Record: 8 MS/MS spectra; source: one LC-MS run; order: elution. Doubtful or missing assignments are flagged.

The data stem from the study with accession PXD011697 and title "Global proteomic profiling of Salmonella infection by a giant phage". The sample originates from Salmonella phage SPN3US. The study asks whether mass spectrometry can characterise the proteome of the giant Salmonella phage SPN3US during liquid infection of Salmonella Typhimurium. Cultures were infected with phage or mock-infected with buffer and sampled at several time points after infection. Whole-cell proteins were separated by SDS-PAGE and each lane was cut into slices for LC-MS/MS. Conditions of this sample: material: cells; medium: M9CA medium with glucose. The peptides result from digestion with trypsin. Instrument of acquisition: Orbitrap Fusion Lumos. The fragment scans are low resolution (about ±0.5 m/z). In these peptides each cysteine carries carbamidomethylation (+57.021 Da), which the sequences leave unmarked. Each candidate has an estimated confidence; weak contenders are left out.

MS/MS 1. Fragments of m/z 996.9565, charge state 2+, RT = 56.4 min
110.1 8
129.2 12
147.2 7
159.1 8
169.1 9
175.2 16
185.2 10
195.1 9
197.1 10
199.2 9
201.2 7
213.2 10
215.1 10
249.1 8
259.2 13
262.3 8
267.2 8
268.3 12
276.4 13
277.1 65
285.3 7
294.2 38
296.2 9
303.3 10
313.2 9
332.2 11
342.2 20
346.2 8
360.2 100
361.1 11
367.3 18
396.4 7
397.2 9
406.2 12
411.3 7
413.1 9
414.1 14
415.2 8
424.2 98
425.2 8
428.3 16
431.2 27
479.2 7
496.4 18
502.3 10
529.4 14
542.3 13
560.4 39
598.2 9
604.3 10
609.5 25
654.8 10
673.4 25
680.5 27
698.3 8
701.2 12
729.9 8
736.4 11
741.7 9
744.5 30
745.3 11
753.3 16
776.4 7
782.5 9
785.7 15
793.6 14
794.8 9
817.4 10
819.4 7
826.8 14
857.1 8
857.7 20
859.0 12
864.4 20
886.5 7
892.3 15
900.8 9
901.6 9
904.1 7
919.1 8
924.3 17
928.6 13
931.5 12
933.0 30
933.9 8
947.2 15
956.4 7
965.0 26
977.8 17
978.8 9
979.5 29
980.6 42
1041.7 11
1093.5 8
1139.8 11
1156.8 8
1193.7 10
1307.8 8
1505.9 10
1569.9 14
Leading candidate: MEM(+31.99)PTNTDLALAIEHM(+15.99)K - 0.80; alternatively M(+31.99)EMPTNTDLALAIEHM(+15.99)K - 0.10
Too few site-determining ions to place the modification firmly.
Taxon: Salmonella phage
Marked peaks (best match):
imm H	110.1
y1-H2O	129.2
y1	147.2
y2	294.2
a3	396.4
b3-H2O	406.2
b3	424.2
b3 M+1	425.2
y3	431.2
y4-H2O	542.3
y4	560.4
b5-H2O	604.3
y5	673.4
b6	736.4
y6	744.5
y6 M+1	745.3
y14-H2O^2	776.4
y14^2	785.7
b7-H2O	819.4
y8	928.6
y9	1041.7
y10	1156.8
y14	1569.9

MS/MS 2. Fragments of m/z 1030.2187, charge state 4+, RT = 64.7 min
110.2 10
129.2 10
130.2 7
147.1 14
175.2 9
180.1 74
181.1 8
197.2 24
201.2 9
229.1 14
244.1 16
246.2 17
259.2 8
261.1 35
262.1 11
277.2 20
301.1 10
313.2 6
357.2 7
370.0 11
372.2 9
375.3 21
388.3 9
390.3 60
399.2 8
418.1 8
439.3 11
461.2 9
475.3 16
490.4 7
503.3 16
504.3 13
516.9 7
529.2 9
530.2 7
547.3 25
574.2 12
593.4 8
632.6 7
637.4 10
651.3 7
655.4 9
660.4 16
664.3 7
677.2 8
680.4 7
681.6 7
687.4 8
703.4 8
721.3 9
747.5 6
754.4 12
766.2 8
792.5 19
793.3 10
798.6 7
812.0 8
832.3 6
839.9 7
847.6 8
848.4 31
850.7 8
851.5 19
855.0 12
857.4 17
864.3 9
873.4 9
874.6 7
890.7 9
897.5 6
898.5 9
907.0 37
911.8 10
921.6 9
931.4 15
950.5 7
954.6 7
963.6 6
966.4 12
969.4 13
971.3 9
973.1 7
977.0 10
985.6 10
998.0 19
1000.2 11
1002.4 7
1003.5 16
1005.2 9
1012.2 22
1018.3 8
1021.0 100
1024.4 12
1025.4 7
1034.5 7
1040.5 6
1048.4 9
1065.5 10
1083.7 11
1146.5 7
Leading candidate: LM(+15.99)EIAQQQHAQQQAGSADASAN(+0.98)NAKDDDVVDAEFEEVK - 0.50; alternatively LM(+15.99)EIAQQQHAQQQAGSADASANN(+0.98)AKDDDVVDAEFEEVK - 0.20; alternatively LM(+15.99)EIAQ(+0.98)QQHAQQQAGSADASANNAKDDDVVDAEFEEVK - 0.10
Too few site-determining ions to place the modification firmly.
Marked peaks (best match):
imm H	110.2
y1-H2O	129.2
y1	147.1
y2	246.2
b2	261.1
y3-H2O	357.2
b3-H2O	372.2
y3	375.3
b3	390.3
a4	475.3
b4	503.3
y4	504.3
y5	651.3
y7	851.5
y15^2	855.0
y8	966.4
b19^2	1012.2
y9	1065.5

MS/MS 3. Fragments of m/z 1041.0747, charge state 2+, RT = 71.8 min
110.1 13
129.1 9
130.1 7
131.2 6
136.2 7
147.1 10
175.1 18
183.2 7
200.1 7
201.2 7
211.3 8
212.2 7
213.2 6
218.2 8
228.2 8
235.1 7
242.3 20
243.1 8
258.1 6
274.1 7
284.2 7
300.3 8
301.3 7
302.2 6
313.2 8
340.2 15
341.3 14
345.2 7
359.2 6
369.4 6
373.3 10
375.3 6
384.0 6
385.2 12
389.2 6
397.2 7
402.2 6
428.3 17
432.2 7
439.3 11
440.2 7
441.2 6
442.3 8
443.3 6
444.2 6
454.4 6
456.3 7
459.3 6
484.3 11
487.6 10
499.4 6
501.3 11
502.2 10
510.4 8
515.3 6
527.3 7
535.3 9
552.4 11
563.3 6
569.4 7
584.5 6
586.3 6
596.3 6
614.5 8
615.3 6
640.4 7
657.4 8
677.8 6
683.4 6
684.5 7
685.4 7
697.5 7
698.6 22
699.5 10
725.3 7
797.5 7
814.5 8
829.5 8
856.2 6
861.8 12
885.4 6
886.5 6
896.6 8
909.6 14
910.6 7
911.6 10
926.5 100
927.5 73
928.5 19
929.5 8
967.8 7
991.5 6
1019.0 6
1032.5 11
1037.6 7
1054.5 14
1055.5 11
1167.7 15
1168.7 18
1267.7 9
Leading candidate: IQASDVSLVLQPPQQTSIR picked at isotope +1 - 0.99
Order taken from the database: I1-Q2, S4-D5, V6-L8, P13-T16, S17-I18
Marked peaks:
y1	175.1
b2	242.3
b3	313.2
y3	375.3
y4-NH3	459.3
b5	515.3
b6-H2O	596.3
b7-H2O	683.4
b8-NH3	797.5
b8	814.5
y7	829.5
y8	926.5
y8 M+1	927.5
y9-NH3	1037.6
y9	1054.5
y9 M+1	1055.5
y10	1167.7

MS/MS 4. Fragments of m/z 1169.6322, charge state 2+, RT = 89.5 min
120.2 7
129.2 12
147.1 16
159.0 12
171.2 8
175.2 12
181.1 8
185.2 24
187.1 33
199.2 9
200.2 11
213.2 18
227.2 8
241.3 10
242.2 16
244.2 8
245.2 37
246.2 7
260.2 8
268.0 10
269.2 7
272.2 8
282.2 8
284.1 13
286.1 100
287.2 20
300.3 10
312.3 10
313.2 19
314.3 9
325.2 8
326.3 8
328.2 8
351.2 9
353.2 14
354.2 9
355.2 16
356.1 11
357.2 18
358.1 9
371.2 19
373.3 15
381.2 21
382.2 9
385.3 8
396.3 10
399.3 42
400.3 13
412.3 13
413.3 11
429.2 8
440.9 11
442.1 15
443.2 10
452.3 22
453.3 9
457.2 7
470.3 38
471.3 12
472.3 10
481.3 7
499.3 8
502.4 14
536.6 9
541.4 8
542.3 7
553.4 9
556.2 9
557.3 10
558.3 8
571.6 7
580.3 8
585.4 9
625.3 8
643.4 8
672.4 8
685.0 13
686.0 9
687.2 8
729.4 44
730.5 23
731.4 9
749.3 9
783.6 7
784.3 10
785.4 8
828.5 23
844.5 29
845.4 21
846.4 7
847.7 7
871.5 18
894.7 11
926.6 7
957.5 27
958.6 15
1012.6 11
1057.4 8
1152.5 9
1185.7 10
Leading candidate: SVVLAQPM(+15.99)PDVEVLN(+0.98)GGLEILK - 0.98
Order taken from the database: S1-V2, Q6-V11, E12-V13, G17-L18
Marked peaks:
y1	147.1
a2	159.0
b2	187.1
y2-H2O	242.2
y2	260.2
b3	286.1
y3-H2O	355.2
a4	371.2
y3	373.3
b4-H2O	381.2
b4	399.3
b4 M+1	400.3
b5-H2O	452.3
b5-H2O M+1	453.3
b5	470.3
b5 M+1	471.3
y4	502.4
b6-H2O	580.3
y6	672.4
y7	729.4
y7 M+1	730.5
y8	844.5
y8 M+1	845.4
y9	957.5
y9 M+1	958.6
y11	1185.7

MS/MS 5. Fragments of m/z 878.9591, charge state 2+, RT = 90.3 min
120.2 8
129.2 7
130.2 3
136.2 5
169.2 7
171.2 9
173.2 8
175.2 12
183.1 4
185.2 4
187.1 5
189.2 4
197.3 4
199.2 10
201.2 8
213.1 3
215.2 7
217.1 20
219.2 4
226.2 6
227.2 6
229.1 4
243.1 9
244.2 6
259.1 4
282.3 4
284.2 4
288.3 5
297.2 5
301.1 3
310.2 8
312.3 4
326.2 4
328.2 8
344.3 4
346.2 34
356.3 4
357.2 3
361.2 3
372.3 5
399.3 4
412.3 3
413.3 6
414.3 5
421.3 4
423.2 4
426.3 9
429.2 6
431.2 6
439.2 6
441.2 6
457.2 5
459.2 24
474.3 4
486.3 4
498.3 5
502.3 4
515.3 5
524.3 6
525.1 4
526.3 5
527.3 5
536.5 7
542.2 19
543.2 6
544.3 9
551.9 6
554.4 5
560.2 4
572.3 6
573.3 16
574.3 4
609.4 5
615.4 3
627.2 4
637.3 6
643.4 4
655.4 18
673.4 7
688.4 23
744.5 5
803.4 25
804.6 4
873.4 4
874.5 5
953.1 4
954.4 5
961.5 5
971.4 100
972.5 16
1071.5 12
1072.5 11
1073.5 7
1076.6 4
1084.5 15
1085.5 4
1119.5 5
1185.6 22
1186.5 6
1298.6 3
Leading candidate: SEELLTLPAN(+0.98)DVLWR - 0.98
Order taken from the database: S1-E2
Marked peaks:
y1	175.2
a2	189.2
b2-H2O	199.2
b2	217.1
b3-H2O	328.2
y2-NH3	344.3
b3	346.2
y2	361.2
a4	431.2
b4-H2O	441.2
y3-NH3	457.2
b4	459.2
y3	474.3
y8^2	486.3
a5	544.3
b5	572.3
y4	573.3
y4 M+1	574.3
b6-H2O	655.4
b6	673.4
y5	688.4
y6	803.4
y6 M+1	804.6
y7	874.5
y8	971.4
y8 M+1	972.5
y9	1084.5
y9 M+1	1085.5
y10	1185.6
y10 M+1	1186.5
y11	1298.6

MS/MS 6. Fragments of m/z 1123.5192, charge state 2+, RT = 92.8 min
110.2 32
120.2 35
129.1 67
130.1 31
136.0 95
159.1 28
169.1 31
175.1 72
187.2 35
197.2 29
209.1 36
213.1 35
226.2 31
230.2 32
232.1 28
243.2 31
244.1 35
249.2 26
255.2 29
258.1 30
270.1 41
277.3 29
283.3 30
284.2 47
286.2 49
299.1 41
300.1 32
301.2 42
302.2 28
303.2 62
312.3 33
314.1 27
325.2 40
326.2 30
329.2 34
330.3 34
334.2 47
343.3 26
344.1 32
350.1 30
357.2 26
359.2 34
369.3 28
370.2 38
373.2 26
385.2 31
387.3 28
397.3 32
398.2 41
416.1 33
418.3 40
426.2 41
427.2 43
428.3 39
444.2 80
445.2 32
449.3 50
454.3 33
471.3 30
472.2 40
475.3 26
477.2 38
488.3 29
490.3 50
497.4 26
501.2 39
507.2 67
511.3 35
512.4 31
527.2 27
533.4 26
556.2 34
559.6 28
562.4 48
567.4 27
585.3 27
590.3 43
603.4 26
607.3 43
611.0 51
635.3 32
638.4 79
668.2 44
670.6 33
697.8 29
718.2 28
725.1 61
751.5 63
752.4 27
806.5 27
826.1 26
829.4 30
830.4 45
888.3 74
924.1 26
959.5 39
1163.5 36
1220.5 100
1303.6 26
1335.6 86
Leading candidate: GEDGLYYLN(+0.98)GGFAHIMGFAGR - 0.99
Taxon: Salmonella phage
Order taken from the database: G1-E2, D3-G4, G11-F12, G17-F18
Marked peaks:
imm H	110.2
imm F	120.2
imm Y	136.0
a2	159.1
b2-H2O	169.1
y1	175.1
b2	187.2
y2	232.1
y3	303.2
b4	359.2
b5	472.2
y5	507.2
y12^2	611.0
b6	635.3
y6	638.4
y14^2	725.1
y7	751.5
y7 M+1	752.4
y15^2	806.5
y8	888.3
y9	959.5
y11	1163.5
y12	1220.5
y13	1335.6

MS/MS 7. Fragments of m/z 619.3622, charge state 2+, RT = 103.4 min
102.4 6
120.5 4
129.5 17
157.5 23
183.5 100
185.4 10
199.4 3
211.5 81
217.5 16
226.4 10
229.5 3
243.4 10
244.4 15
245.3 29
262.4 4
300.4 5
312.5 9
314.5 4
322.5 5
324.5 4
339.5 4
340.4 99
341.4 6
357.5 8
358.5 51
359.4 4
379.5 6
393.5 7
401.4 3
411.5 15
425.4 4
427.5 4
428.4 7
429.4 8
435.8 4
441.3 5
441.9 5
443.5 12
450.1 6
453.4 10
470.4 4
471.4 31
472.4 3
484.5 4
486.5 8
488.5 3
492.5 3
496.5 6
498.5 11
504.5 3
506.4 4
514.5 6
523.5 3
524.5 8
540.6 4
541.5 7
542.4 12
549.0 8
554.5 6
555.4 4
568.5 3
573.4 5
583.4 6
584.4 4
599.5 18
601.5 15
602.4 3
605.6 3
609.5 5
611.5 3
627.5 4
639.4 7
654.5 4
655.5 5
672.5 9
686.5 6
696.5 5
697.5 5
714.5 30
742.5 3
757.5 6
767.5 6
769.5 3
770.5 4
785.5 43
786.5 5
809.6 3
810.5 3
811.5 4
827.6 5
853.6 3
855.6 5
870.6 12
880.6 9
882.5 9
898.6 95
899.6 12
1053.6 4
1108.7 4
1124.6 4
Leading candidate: KGGPLADGIVITP - 0.98
Specificity: one end was not made by the enzyme
Order taken from the database: K1-G3, V10-I11, T12-P13
Marked peaks:
y2	217.5
b3-NH3	226.4
b3	243.4
a4 or y3-H2O	312.5
b4	340.4
y4-H2O	411.5
a5	425.4
y4	429.4
b5	453.4
b6-H2O	506.4
b6	524.5
y5	542.4
y6	599.5
b7	639.4
y7	714.5
y8	785.5
y8 M+1	786.5
b9	809.6
y9-H2O or a10	880.6
y9	898.6
y9 M+1	899.6

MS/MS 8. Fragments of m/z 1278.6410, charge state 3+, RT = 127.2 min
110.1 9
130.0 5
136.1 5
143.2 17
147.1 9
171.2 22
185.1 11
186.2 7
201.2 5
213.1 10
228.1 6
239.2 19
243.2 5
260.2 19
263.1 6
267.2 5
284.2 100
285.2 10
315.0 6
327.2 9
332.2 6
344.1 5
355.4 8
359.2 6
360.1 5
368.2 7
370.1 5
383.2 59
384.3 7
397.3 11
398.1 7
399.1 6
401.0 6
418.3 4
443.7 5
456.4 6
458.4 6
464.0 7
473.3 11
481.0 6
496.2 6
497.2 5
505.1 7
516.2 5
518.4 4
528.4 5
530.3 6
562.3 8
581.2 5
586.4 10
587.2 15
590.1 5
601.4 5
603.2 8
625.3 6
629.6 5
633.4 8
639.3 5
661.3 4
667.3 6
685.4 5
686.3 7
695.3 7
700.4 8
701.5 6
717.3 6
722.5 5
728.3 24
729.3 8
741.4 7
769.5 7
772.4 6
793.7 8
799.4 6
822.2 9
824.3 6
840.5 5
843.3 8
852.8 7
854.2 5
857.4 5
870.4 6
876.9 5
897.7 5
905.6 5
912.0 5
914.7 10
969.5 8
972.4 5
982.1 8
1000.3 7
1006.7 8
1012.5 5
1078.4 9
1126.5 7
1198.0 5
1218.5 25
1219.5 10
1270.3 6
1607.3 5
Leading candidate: unknown